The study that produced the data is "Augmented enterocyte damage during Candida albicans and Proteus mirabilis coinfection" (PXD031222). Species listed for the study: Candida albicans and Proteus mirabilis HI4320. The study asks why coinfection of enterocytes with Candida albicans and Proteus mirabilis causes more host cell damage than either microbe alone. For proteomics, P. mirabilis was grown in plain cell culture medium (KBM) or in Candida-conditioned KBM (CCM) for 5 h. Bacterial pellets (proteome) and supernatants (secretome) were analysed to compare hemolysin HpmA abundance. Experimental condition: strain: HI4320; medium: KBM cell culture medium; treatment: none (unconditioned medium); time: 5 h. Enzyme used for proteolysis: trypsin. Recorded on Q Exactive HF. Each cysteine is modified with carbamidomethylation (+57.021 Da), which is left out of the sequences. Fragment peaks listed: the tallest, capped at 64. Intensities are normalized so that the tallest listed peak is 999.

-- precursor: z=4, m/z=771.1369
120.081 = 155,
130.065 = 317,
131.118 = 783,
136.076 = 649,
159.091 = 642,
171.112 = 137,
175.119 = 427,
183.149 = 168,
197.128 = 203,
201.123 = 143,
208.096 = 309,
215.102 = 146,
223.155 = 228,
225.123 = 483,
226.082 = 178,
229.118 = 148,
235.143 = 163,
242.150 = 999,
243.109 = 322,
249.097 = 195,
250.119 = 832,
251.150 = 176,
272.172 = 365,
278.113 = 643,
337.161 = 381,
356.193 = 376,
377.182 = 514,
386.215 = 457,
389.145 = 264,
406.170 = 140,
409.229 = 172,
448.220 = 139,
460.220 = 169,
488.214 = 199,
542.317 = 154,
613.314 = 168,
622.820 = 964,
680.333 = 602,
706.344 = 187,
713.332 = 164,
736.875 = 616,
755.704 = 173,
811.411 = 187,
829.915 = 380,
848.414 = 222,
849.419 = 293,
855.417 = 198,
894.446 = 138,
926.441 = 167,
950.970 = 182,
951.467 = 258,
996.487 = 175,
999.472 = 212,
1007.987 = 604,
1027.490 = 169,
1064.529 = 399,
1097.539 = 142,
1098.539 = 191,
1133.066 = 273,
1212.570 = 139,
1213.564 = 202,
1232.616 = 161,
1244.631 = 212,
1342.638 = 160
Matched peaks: 175.12 y1 | 386.22 y3 | 542.32 y4 | 1244.63 y11 | 622.82 y11^2 | 680.33 y12^2 | 736.88 y13^2 | 829.92 y14^2 | 950.97 y16^2 | 1007.99 y17^2 | 1064.53 y18^2 | 1133.07 y19^2 | 755.70 y19^3 | 1232.62 y21^2 | 242.15 b2 | 356.19 b3 | 926.44 y8-NH3 | 1027.49 y9-NH3 | 1342.64 y12-NH3 | 999.47 y17-NH3^2 | 225.12 b2-NH3 | 171.11 internal VA | 201.12 internal SL | 223.16 internal HI-CO | 229.12 internal ID | 243.11 internal QN | 250.12 internal NY-CO | 251.15 internal HI | 278.11 internal NY | 337.16 internal AQH | 377.18 internal NYV | 406.17 internal QNY | 448.22 internal NYVA | 136.08 imm. Y | 159.09 imm. W | 951.47 y16^2 13C
Possible sequences: {"IQNYVAQHINNQWIDSLTANSERPNR": "99%"}
Formula: C132H205N43O43; Intensity explained: 69%; Protein: Phosphate acetyltransferase (pta, B4EZE0); Measured neutral mass: 3080.518 Da; Residues the ladder does not order: I1-Q2, Y4-V5, A6-Q7, N11-Q12, S16-E22, P24-N25